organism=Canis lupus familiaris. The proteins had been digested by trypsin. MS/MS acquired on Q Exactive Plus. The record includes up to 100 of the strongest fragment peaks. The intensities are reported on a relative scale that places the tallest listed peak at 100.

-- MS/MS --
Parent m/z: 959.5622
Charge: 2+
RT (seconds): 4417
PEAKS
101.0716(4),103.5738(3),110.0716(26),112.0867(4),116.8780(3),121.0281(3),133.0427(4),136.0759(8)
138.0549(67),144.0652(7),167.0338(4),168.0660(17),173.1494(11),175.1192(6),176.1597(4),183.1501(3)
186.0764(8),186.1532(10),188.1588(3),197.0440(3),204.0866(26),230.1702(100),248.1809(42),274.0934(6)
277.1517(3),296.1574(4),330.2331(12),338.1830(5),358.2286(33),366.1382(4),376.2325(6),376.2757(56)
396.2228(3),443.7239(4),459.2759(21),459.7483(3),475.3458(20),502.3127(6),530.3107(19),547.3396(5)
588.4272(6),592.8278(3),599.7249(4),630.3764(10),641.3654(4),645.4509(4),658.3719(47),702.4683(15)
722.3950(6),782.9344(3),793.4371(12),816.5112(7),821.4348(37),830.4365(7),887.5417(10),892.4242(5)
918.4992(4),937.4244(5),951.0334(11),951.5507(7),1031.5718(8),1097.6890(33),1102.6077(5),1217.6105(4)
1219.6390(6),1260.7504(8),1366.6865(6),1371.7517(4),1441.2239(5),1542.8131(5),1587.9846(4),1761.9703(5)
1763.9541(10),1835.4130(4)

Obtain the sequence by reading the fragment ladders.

The precursor m/z of 959.5622 at charge 2+ translates to a neutral mass of 1917.110 Da.

The y ions, taken from the C-terminus, build up from water plus a proton (19.018):
y1 376.2757: +357.2579 = K(+229.16)
y2 475.3458: +99.0701 = V
y3 588.4272: +113.0814 = L/I
y4 702.4683: +114.0411 = N
y5 816.5112: +114.0429 = N
y(n) 1097.6890: +281.1778 = a gap, not read here
y(n) 1260.7504: +163.0614 = Y
End of the y ladder to MH+: 657.37 = a gap, not read here

We read the b series from the N-terminus, starting from a proton (1.007):
b1 358.2286: +357.2213 = Q with the terminal +229.16
b2 459.2759: +101.0473 = T
b3 530.3107: +71.0348 = A
b4 658.3719: +128.0612 = Q
b5 821.4348: +163.0629 = Y
b7 1031.5718: +210.1370 = perhaps L/I + P (order unknown)
b8 1102.6077: +71.0359 = A

Result: (tmt)-QTAQY[210.1370 Da]ANNLVK(tmt), incomplete where a mass is shown. Read L as L or I.

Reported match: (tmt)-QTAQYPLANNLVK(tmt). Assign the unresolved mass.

PL weighs 210.137, for the gap of 210.1370.
Peptide mass: 1917.109 Da (calculated).

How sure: 99%
Fragment annotation: {"101.0716": "Q immonium", "136.0759": "Y immonium", "230.1702": "intact tag", "330.2331": "a(1)", "358.2286": "b(1)", "376.2757": "y(1)", "396.2228": "int. PLAN", "459.2759": "b(2)", "475.3458": "y(2)", "502.3127": "a(3)", "530.3107": "b(3)", "588.4272": "y(3)", "630.3764": "a(4)", "658.3719": "b(4)", "702.4683": "y(4)", "793.4371": "a(5)", "816.5112": "y(5)", "821.4348": "b(5)", "1031.5718": "b(7)", "1097.6890": "y(8)", "1102.6077": "b(8)", "1260.7504": "y(9)"}